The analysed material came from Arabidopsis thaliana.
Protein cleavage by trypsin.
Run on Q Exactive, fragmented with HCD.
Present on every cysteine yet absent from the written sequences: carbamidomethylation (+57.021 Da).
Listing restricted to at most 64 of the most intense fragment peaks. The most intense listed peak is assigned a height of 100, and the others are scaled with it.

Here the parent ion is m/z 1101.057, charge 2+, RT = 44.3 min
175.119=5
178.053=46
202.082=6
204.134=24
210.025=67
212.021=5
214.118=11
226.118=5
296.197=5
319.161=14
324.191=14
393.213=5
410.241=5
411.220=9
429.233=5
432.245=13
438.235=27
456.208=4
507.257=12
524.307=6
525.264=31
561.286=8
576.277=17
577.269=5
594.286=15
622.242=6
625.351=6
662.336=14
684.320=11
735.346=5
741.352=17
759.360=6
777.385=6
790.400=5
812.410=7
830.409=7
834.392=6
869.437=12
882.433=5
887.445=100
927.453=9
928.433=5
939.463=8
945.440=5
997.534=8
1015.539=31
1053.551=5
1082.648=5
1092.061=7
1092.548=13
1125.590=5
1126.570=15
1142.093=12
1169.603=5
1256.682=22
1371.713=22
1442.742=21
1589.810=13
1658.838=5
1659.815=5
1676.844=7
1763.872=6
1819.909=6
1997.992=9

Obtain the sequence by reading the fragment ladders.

From precursor m/z 1101.057 and charge 2+, the neutral mass comes to 2200.099 Da.

y ladder, read from the C-terminal end, beginning with water plus a proton (19.018):
y2 204.134: +185.116 = a gap (could be G + K, in either order)
y3 319.161: +115.027 = D
y4 432.245: +113.084 = L/I
y5 561.286: +129.041 = E
y6 662.336: +101.050 = T
y7 790.400: +128.064 = Q
y8 887.445: +97.045 = P
y9 1015.539: +128.094 = K
y11 1256.682: +241.143 = a gap (could be L/I + Q, in either order)
y12 1371.713: +115.031 = D
y13 1442.742: +71.029 = A
y14 1589.810: +147.068 = F
y15 1676.844: +87.034 = S
y16 1763.872: +87.028 = S
Spacing between the final y ion and MH+: 437.23 = residues not identified by this step

b series | from N-terminus | start H+ (1.007):
b? 324.191: +323.184 = residues not identified by this step
b? 438.235: +114.044 = N
b? 525.264: +87.029 = S
b? 759.360: +234.096 = a gap (could be A + Y, or F + S, or H + P, in either order)
b? 830.409: +71.049 = A
b? 945.440: +115.031 = D
b? 1997.992: +1052.552 = residues not identified by this step
The gap from the last b ion to the whole peptide (MH+, less water) is 185.10, which corresponds to a gap (could be G + K, in either order)

Partial sequence: [323.184]NSSFAD[241.143]KPQTELD[185.116]. Each L may be isoleucine.

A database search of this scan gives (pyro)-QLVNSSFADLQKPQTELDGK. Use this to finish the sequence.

(pyro)-QLV weighs 323.185, for the gap of 323.184.
LQ weighs 241.143, for the gap of 241.143.
GK weighs 185.116, for the gap of 185.116.
Peptide mass: 2200.101 Da (calculated).

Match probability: 99%
Annotation: 887.445 y8, 1015.539 y9, 525.264 b5, 438.235 b4, 204.134 y2, 1256.682 y11, 1371.713 y12, 1442.742 y13, 741.352 b7-18, 1126.570 y10-17, 594.286 b6-18, 319.161 y3, 662.336 y6, 324.191 b3, 432.245 y4, 1092.548 precursor-17(2+), 1589.810 y14, 869.437 y8-18, 507.257 b5-18, 214.118 internal VN, 684.320 internal PQTELD, 1997.992 b18, 939.463 y17(2+), 997.534 y9-18, 561.286 y5, 1092.061 precursor-18(2+), 1676.844 y15, 830.409 b8, 202.082 internal NS, 1763.872 y16, 759.360 b7, 226.118 internal PQ, 790.400 y7, 882.433 y16(2+), 296.197 a3, 1659.815 y15-17, 410.241 a4, 1125.590 y10-18, 1658.838 y15-18, 945.440 b9, 456.208 internal PQTE